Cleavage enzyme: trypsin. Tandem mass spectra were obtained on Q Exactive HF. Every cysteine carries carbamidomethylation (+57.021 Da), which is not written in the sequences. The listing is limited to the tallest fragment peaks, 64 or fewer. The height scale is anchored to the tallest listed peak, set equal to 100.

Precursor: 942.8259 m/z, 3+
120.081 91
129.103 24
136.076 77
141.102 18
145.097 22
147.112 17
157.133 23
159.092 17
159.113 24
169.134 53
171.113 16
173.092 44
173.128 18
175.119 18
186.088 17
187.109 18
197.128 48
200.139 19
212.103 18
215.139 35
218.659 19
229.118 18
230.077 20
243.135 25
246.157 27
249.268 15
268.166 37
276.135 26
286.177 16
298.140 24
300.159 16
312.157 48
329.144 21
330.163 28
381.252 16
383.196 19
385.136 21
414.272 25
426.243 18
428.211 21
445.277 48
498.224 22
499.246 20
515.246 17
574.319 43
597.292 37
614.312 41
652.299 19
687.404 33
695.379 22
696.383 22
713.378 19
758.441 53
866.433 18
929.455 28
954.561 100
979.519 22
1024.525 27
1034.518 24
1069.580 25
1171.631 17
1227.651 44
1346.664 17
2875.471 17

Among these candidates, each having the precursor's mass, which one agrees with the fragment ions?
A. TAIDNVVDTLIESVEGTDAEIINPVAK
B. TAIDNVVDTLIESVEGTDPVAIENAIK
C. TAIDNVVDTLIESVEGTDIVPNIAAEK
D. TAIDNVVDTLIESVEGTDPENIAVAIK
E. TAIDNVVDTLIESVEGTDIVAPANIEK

The answer is TAIDNVVDTLIESVEGTDPVAIENAIK, option B.

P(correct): 0.99
Labelled peaks:
129.10,y1-18
145.10,a2
147.11,y1
173.09,b2
268.17,b3-18
286.18,b3
312.16,internal DPV
329.14,internal DNV
330.16,internal DTL
381.25,internal PVAI
383.20,b4-18
428.21,internal DNVV
445.28,y4
498.22,b5-17
515.25,b5
574.32,y5
597.29,b6-17
614.31,b6
687.40,y6
695.38,b7-18
713.38,b7
758.44,y7
929.46,b9
954.56,y9
1024.53,b10-18
1069.58,y10
1227.65,y12